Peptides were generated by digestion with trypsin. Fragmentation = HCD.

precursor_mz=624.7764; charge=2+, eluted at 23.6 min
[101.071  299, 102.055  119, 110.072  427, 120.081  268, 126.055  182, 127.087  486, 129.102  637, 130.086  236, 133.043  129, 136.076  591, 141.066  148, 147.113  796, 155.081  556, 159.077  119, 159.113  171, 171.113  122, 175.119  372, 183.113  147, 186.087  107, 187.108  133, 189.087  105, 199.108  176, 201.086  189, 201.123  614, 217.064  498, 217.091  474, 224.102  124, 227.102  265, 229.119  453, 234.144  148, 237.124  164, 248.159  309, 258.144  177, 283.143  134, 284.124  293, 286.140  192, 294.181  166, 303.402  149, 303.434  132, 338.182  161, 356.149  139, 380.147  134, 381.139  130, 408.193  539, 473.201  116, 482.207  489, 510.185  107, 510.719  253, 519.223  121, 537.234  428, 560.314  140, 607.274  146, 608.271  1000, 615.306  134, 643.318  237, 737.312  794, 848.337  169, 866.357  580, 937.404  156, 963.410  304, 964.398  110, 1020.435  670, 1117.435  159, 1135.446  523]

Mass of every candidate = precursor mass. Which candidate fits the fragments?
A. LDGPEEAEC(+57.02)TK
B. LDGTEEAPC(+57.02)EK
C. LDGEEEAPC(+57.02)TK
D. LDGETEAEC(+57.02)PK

Answer A: LDGPEEAEC(+57.02)TK.

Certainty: almost certain, 99%
Identified fragments: [(608.271, "y5"), (147.113, "y1"), (737.312, "y6"), (1020.435, "y9"), (129.102, "y1-H2O"), (201.123, "a2"), (866.357, "y7"), (155.081, "int(GP)"), (408.193, "y3"), (1135.446, "y10"), (482.207, "y8 2+"), (127.087, "int(GP-CO)"), (229.119, "b2"), (537.234, "y4"), (248.159, "y2"), (963.410, "y8"), (284.124, "int(GPE)"), (227.102, "int(PE)"), (510.719, "y9 2+"), (130.086, "y1-NH3"), (286.140, "b3"), (201.086, "int(EA)"), (258.144, "a3"), (199.108, "int(PE-CO)"), (848.337, "y7-H2O"), (1117.435, "y10-H2O"), (133.043, "imm. C(cam)"), (519.223, "y4-H2O"), (102.055, "imm. E"), (473.201, "y8-H2O 2+")]